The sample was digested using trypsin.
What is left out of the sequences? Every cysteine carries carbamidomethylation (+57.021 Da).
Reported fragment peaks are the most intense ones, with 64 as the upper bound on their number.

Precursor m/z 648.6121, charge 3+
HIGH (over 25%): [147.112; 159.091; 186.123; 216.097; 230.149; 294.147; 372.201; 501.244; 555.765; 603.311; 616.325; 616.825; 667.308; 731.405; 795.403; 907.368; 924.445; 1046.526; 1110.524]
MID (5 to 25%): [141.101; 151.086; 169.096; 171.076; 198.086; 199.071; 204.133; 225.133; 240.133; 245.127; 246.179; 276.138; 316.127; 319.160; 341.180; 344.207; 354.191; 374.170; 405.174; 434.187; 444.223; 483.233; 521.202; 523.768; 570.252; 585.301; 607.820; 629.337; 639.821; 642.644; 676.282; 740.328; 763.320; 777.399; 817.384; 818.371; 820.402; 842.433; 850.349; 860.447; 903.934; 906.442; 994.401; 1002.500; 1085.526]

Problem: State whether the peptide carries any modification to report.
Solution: Yes. To report: deamidation on N17.

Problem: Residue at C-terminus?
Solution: K (lysine).

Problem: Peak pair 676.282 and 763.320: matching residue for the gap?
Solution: The separation is 87.038, consistent with serine (S) at residue mass 87.032.

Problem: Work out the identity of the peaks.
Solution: y1 +K 147.11; y2 +G 204.13; y3 +N[Deamidated] 319.16; y4 +D 434.19; y6 +NQ 676.28; y7 +S 763.32; y8 +S 850.35; y9 +G 907.37; y10 +S 994.40; b2 +TN 216.10; y2-H2O 186.12; b2-H2O 198.09; b2-NH3 199.07; b6-H2O 570.25

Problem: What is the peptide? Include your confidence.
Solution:
* TNSGVEFNTSGSSNQDN[Deamidated]GK | confident

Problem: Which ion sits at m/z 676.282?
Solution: The ion at m/z 676.282 is y6, corresponding to the last 6 residues (NQDNGK), charge 1+.

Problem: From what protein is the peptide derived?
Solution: AAEL001872-PA (AaeL_AAEL001872, Q17K02, Aedes aegypti), residues 34 to 52.

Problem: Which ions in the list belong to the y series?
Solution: y1, y2, y3, y4, y6, y7, y8, y9 and y10.